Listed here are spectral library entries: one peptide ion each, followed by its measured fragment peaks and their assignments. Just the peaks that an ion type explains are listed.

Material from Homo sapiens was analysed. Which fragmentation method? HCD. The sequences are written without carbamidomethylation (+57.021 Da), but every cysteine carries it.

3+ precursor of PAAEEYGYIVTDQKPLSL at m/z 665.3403
```
mz: 132.102 y: 29 annotation: y1
mz: 136.075 y: 100 annotation: Y immonium
mz: 141.102 y: 11 annotation: a2
mz: 169.097 y: 19 annotation: b2
mz: 183.149 y: 24 annotation: PL-CO internal
mz: 185.164 y: 10 annotation: IV-CO internal
mz: 189.087 y: 7 annotation: TD-CO internal
mz: 201.123 y: 26 annotation: y2-H2O
mz: 211.144 y: 24 annotation: PL internal
mz: 213.160 y: 7 annotation: IV internal
mz: 217.081 y: 17 annotation: TD internal
mz: 219.134 y: 42 annotation: y2
mz: 240.134 y: 40 annotation: b3
mz: 244.092 y: 15 annotation: DQ internal
mz: 257.160 y: 9 annotation: QK internal
mz: 298.175 y: 12 annotation: PLS internal
mz: 330.129 y: 7 annotation: AEE internal
mz: 339.239 y: 7 annotation: KPL internal
mz: 345.140 y: 16 annotation: TDQ internal
mz: 369.176 y: 34 annotation: b4
mz: 411.261 y: 10 annotation: y4-H2O
mz: 426.269 y: 9 annotation: KPLS internal
mz: 429.270 y: 52 annotation: y4
mz: 444.208 y: 10 annotation: VTDQ internal
mz: 480.209 y: 11 annotation: b5-H2O
mz: 498.219 y: 34 annotation: b5
mz: 539.353 y: 9 annotation: y5-H2O
mz: 557.365 y: 33 annotation: y5
mz: 661.281 y: 18 annotation: b6
mz: 667.413 y: 16 annotation: y6-H2O
mz: 668.398 y: 23 annotation: y6-NH3
mz: 685.423 y: 26 annotation: y6
mz: 700.292 y: 18 annotation: b7-H2O
mz: 718.303 y: 57 annotation: b7
mz: 782.440 y: 8 annotation: y7-H2O
mz: 800.450 y: 21 annotation: y7
mz: 853.370 y: 25 annotation: a8
mz: 863.357 y: 15 annotation: b8-H2O
mz: 881.365 y: 77 annotation: b8
mz: 901.496 y: 33 annotation: y8
mz: 966.457 y: 7 annotation: a9
mz: 994.449 y: 32 annotation: b9
mz: 1000.568 y: 13 annotation: y9
```
Confidence: high

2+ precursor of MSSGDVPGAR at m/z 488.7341
```
mz: 129.068 y: 1 annotation: GA internal
mz: 147.079 y: 2 annotation: SS-CO internal
mz: 155.084 y: 1 annotation: PG internal
mz: 175.073 y: 2 annotation: SS internal
mz: 175.121 y: 10 annotation: y1
mz: 191.087 y: 42 annotation: a2
mz: 201.072 y: 5 annotation: b2-H2O
mz: 219.082 y: 25 annotation: b2
mz: 226.121 y: 2 annotation: PGA internal
mz: 242.080 y: 9 annotation: SGD-H2O internal
mz: 260.090 y: 12 annotation: SGD internal
mz: 288.104 y: 9 annotation: b3-H2O
mz: 303.180 y: 3 annotation: y3
mz: 347.125 y: 6 annotation: SSGD internal
mz: 359.162 y: 2 annotation: SGDV internal
mz: 370.693 y: 6 annotation: y8-H2O 2+
mz: 383.206 y: 11 annotation: y4-NH3
mz: 400.234 y: 100 annotation: y4
mz: 414.207 y: 5 annotation: y9-H2O 2+
mz: 460.153 y: 2 annotation: b5-H2O
mz: 478.167 y: 5 annotation: b5
mz: 479.732 y: 2 annotation: prec-H2O 2+
mz: 482.278 y: 2 annotation: y5-NH3
mz: 499.304 y: 74 annotation: y5
mz: 614.333 y: 14 annotation: y6
mz: 671.353 y: 32 annotation: y7
mz: 740.380 y: 3 annotation: y8-H2O
mz: 741.367 y: 2 annotation: y8-NH3
mz: 758.386 y: 88 annotation: y8
mz: 827.410 y: 7 annotation: y9-H2O
mz: 845.418 y: 74 annotation: y9
```
Confidence: high

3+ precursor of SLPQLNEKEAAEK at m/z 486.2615
```
mz: 129.103 y: 15 annotation: y1-H2O
mz: 130.087 y: 8 annotation: y1-NH3
mz: 147.113 y: 10 annotation: y1
mz: 173.129 y: 100 annotation: a2
mz: 198.124 y: 6 annotation: PQ-CO internal
mz: 201.087 y: 3 annotation: EA internal
mz: 201.124 y: 12 annotation: b2
mz: 226.119 y: 30 annotation: PQ internal
mz: 258.146 y: 7 annotation: y2-H2O
mz: 276.155 y: 5 annotation: y2
mz: 339.169 y: 1 annotation: LNE-H2O internal
mz: 339.203 y: 7 annotation: LPQ internal
mz: 347.192 y: 4 annotation: y3
mz: 357.177 y: 2 annotation: LNE internal
mz: 418.230 y: 9 annotation: y4
mz: 419.556 y: 19 annotation: y11 3+
mz: 453.247 y: 3 annotation: PQLN internal
mz: 516.272 y: 6 annotation: y9 2+
mz: 529.262 y: 5 annotation: y5-H2O
mz: 547.273 y: 9 annotation: y5
mz: 571.298 y: 5 annotation: y10-H2O 2+
mz: 571.793 y: 9 annotation: y10-NH3 2+
mz: 580.299 y: 3 annotation: y10 2+
mz: 582.291 y: 4 annotation: PQLNE internal
mz: 619.825 y: 2 annotation: y11-H2O 2+
mz: 628.829 y: 19 annotation: y11 2+
mz: 675.367 y: 4 annotation: y6
mz: 710.385 y: 1 annotation: PQLNEK internal
mz: 804.409 y: 4 annotation: y7
mz: 918.452 y: 7 annotation: y8
mz: 1031.538 y: 13 annotation: y9
```
Confidence: high

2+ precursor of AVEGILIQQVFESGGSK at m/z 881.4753
```
mz: 129.104 y: 11 annotation: y1-H2O
mz: 143.119 y: 29 annotation: a2
mz: 171.115 y: 38 annotation: b2
mz: 187.073 y: 6 annotation: EG internal
mz: 284.198 y: 6 annotation: GIL internal
mz: 300.158 y: 25 annotation: b3
mz: 348.193 y: 7 annotation: y4
mz: 355.237 y: 6 annotation: LIQ internal
mz: 357.181 y: 50 annotation: b4
mz: 413.242 y: 11 annotation: EGIL internal
mz: 435.222 y: 30 annotation: y5
mz: 442.271 y: 33 annotation: a5
mz: 470.267 y: 43 annotation: b5
mz: 555.356 y: 12 annotation: a6
mz: 564.266 y: 16 annotation: y6
mz: 583.354 y: 34 annotation: b6
mz: 696.434 y: 6 annotation: b7
mz: 711.332 y: 33 annotation: y7
mz: 810.402 y: 26 annotation: y8
mz: 920.452 y: 12 annotation: y9-H2O
mz: 921.458 y: 13 annotation: y9-NH3
mz: 938.474 y: 36 annotation: y9
mz: 1048.515 y: 13 annotation: y10-H2O
mz: 1049.506 y: 33 annotation: y10-NH3
mz: 1066.528 y: 81 annotation: y10
mz: 1179.613 y: 83 annotation: y11
mz: 1292.701 y: 100 annotation: y12
mz: 1462.795 y: 13 annotation: y14
mz: 1463.798 y: 15 annotation: y14 13C
```
Confidence: high

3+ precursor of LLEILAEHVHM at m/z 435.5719
```
mz: 110.071 y: 22 annotation: H immonium
mz: 150.058 y: 5 annotation: y1
mz: 157.133 y: 6 annotation: LA-CO internal
mz: 185.128 y: 7 annotation: LA internal
mz: 199.180 y: 100 annotation: a2
mz: 201.086 y: 3 annotation: AE internal
mz: 209.139 y: 5 annotation: HV-CO internal
mz: 215.139 y: 89 annotation: LE-CO internal
mz: 225.123 y: 9 annotation: LE-H2O internal
mz: 227.175 y: 22 annotation: b2
mz: 237.134 y: 14 annotation: HV internal
mz: 243.133 y: 52 annotation: LE internal
mz: 249.098 y: 4 annotation: EH-H2O internal
mz: 262.126 y: 3 annotation: y4 2+
mz: 267.109 y: 7 annotation: EH internal
mz: 269.106 y: 9 annotation: y2-H2O
mz: 287.117 y: 50 annotation: y2
mz: 317.640 y: 4 annotation: y5-H2O 2+
mz: 320.136 y: 4 annotation: AEH-H2O internal
mz: 338.145 y: 19 annotation: AEH internal
mz: 338.207 y: 17 annotation: b3-H2O
mz: 356.218 y: 11 annotation: b3
mz: 362.165 y: 10 annotation: y6 2+
mz: 366.177 y: 7 annotation: EHV internal
mz: 386.184 y: 13 annotation: y3
mz: 418.707 y: 11 annotation: y7 2+
mz: 437.214 y: 22 annotation: AEHV internal
mz: 451.228 y: 8 annotation: LAEH internal
mz: 475.245 y: 4 annotation: y8 2+
mz: 503.237 y: 5 annotation: EHVH internal
mz: 523.243 y: 18 annotation: y4
mz: 530.765 y: 6 annotation: y9-H2O 2+
mz: 634.274 y: 10 annotation: y5-H2O
mz: 652.285 y: 14 annotation: y5
mz: 723.323 y: 38 annotation: y6
mz: 836.406 y: 25 annotation: y7
mz: 949.485 y: 5 annotation: y8
```
Confidence: high